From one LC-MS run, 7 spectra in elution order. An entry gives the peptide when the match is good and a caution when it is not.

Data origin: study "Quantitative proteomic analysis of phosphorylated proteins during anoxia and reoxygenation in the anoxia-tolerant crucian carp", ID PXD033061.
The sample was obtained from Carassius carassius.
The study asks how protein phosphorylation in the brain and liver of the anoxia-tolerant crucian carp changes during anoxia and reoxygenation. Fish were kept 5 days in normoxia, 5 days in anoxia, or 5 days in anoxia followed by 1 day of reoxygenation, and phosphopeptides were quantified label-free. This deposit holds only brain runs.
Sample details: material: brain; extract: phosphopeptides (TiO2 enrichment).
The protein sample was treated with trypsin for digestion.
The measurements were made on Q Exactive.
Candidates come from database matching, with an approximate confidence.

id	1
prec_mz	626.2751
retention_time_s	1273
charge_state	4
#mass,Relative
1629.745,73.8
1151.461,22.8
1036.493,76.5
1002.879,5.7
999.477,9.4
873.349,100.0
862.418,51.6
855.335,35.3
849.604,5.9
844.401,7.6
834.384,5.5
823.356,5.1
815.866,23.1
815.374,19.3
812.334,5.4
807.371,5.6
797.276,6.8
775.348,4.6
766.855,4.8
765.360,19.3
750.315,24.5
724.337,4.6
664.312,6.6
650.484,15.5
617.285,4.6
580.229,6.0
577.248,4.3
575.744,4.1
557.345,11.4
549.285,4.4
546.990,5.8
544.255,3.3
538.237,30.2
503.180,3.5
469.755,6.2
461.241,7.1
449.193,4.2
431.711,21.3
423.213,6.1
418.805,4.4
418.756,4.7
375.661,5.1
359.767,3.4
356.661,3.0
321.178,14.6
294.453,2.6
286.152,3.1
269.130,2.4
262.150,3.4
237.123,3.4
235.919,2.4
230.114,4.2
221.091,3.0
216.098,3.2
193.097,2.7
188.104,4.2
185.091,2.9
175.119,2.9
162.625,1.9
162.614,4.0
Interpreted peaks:
y3 +SSK	321.178
y5 +LD	549.285
y6 +D	664.312
y7 +T	765.360
y8 +P	862.418
y8 2+	431.711
y9 +H	999.477
y13 2+	766.855
y14 +P	1629.745
y14 2+	815.374
b2 +ER	286.152
b3 +H	423.213
b4 +N(+0.98)	538.237
b7 +GYD	873.349
y8-H2O	844.401
b2-NH3	269.130
b5-H2O	577.248
b7-H2O	855.335
b13-NH3 2+	812.334
GY-CO internal	193.097
GY internal	221.091
Candidate: ERHN(+0.98)GYDPC(+57.02)NMKHPTDLDSSK
Probability correct: 0.90
Could also be: none found
Intensity explained: 57%; Order taken from the database: E1-R2, G5-D7, C9-K12, L17-D18, S19-K21

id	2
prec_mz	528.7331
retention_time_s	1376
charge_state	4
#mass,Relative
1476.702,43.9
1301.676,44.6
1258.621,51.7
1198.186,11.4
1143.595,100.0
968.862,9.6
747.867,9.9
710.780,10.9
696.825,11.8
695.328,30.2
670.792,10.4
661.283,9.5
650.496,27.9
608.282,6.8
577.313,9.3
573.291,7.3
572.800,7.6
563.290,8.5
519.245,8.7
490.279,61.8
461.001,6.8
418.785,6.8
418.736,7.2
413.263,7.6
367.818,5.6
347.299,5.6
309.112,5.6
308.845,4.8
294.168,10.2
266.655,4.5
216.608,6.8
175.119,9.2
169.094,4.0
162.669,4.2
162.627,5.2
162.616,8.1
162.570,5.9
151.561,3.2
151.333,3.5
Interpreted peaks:
y1 +R	175.119
y4 +PFA	490.279
y5 +S	577.313
y10	1143.595
y11 +D	1258.621
y12 2+ +M	695.328
y13 +S	1476.702
b2 +RH	294.168
y10-H2O 2+	563.290
b5-H2O 2+	309.112
Candidate: RHS(+79.97)SSSMDERPSPSPFAR with an M+1 precursor
Probability correct: 0.30
Could also be: RHSSSS(+79.97)MDERPSPSPFAR with an M+1 precursor (prob. 0.20); RHSS(+79.97)SSMDERPSPSPFAR with an M+1 precursor (prob. 0.20); RHSSS(+79.97)SMDERPSPSPFAR with an M+1 precursor (prob. 0.15)
The site of the modification is ambiguous.

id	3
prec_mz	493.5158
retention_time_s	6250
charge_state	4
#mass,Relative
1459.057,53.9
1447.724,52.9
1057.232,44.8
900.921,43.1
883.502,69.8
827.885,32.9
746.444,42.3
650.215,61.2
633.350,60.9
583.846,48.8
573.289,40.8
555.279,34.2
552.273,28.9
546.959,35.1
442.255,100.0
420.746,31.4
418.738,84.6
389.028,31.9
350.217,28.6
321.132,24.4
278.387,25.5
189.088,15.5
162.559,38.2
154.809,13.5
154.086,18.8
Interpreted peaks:
y7	746.444
y8 +H	883.502
y8 2+	442.255
y11 2+ +ALV	583.846
b5	573.289
b5-H2O	555.279
LVH internal	350.217
Candidate: SKEEVAC(+57.02)ALVHILQSTGK with an M+1 precursor
Probability correct: 0.90
Could also be: none found
Intensity explained: 34%; Order taken from the database: S1-V5, A6-C7, A8-V10, I12-K18

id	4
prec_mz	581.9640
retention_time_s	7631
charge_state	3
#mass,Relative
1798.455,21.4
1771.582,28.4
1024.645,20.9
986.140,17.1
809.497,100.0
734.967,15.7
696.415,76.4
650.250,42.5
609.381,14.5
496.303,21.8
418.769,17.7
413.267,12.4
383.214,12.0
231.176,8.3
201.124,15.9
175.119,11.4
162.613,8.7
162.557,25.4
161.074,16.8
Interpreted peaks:
y1 +R	175.119
y3 +AH	383.214
y4 +L	496.303
y5 +I	609.381
y6 +S	696.415
y7 +I	809.497
a2	161.074
IS internal	201.124
Candidate: GMGTDEETIISILAHR with an M+1 precursor
Probability correct: 0.90
Could also be: none found
Intensity explained: 55%; Order taken from the database: G1-I9, A14-H15

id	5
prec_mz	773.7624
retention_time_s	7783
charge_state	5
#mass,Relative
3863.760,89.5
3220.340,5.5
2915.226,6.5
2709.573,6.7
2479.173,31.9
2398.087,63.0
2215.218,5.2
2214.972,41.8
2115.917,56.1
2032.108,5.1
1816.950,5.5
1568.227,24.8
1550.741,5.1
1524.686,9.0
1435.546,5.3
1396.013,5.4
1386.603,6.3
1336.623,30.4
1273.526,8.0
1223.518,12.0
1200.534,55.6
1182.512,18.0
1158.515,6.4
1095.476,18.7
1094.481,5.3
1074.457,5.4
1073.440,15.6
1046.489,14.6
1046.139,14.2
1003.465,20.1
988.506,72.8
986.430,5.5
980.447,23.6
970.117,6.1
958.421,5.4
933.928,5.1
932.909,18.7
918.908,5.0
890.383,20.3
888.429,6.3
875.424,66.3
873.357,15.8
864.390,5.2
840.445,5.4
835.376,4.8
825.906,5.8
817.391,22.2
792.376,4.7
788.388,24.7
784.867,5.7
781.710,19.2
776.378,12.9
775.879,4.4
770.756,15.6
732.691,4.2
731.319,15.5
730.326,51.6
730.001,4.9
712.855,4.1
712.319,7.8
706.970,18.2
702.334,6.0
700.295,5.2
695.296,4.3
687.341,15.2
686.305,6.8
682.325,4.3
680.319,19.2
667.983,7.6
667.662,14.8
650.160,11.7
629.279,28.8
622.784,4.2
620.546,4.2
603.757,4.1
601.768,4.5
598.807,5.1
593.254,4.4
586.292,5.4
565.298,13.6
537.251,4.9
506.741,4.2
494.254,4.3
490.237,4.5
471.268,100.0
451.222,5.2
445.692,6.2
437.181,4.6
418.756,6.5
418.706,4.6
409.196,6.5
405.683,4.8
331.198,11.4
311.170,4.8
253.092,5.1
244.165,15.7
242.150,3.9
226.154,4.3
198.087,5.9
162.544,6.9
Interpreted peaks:
y2 +PK	244.165
y3 +S	331.198
y4 +Y	494.254
y5 +A	565.298
y6 +N(+0.98)	680.319
y7 +H	817.391
y7 2+	409.196
y8 +Y	980.447
y9 +D	1095.476
y10 +Q	1223.518
y11 +L	1336.623
y13 +TI	1550.741
y13 2+	775.879
y17 3+	667.662
y21	2479.173
y23 3+ +AI	888.429
y27 2+	1568.227
y30 5+ +GNT	682.325
b5	629.279
b6 +T	730.326
b8 +PM	958.421
b9 +D	1073.440
b11 +EA	1273.526
b12 +I	1386.603
b15 2+ +HFG	864.390
b16 2+ +H	932.909
b26 2+	1524.686
y2-H2O	226.154
y10-NH3 2+	603.757
b6-H2O	712.319
b7-NH3 2+	405.683
b21-H2O	2398.087
a6	702.334
Candidate: DRWGNTPMDEAIHFGHHDVVTILQDYHN(+0.98)AYSPK
Probability correct: 0.99
Could also be: none found
Intensity explained: 35%; Order taken from the database: D1-W3, G4-N5, P7-M8, H13-G15, H17-V20, T21-I22, P32-K33

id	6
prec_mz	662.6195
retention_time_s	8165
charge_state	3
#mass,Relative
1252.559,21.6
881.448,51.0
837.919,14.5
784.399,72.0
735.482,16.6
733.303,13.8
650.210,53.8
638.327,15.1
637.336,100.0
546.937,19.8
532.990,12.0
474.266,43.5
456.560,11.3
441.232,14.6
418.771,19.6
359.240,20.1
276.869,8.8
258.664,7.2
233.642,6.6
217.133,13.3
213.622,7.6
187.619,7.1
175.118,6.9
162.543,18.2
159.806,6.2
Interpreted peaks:
y1 +R	175.118
y3 +IA	359.240
y4 +D	474.266
y5 +Y	637.336
y6 +F	784.399
y7 +P	881.448
y7 2+	441.232
Candidate: S(+79.97)PSHLSWDDPFYDIAR
Probability correct: 0.55
Could also be: SPSHLS(+79.97)WDDPFYDIAR (prob. 0.20); SPS(+79.97)HLSWDDPFYDIAR (prob. 0.15)
The site of the modification is ambiguous.

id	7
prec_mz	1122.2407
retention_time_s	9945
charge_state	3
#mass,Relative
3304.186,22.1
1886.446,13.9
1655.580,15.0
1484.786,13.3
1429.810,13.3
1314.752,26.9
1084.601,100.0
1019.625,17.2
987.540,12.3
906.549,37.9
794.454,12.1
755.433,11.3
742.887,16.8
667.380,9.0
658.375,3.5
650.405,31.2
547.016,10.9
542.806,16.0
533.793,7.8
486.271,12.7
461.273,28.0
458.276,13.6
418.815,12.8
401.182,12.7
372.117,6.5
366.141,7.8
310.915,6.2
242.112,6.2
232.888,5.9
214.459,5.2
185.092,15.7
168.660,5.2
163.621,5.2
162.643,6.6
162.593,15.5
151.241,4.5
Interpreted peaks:
y4	461.273
y9	987.540
y10 +P	1084.601
y10 2+	542.806
b4	486.271
b8	906.549
b9 +L	1019.625
y10-H2O 2+	533.793
y14-H3PO4	1484.786
y14-H3PO4 2+	742.887
a4	458.276
PS internal	185.092
Candidate: LPQFPPLILETTASATTPSFS(+79.97)PPQTTVTNVK with an M+1 precursor
Probability correct: 0.35
Could also be: LPQFPPLILETTASATTPS(+79.97)FSPPQTTVTNVK with an M+1 precursor (prob. 0.20)
The site of the modification is ambiguous.